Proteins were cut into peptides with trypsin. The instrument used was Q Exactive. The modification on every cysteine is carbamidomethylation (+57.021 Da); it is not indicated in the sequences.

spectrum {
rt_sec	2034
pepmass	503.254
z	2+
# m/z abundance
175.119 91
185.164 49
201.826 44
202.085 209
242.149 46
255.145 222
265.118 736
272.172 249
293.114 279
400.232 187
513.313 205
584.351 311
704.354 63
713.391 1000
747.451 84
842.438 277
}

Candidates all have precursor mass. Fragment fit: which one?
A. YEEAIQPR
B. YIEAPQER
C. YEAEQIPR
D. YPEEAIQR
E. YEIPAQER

Final answer: A, YEEAIQPR. The b and y ion matches total 8 for A, 2 for B, 6 for C, 2 for D and 4 for E.

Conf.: 0.99
Labelled peaks:
| m/z | ion |
|---|---|
| 175.12 | y1 |
| 272.17 | y2 |
| 400.23 | y3 |
| 513.31 | y4 |
| 584.35 | y5 |
| 713.39 | y6 |
| 842.44 | y7 |
| 293.11 | b2 |
| 255.15 | y2-NH3 |
| 265.12 | a2 |
| 242.15 | internal IQ |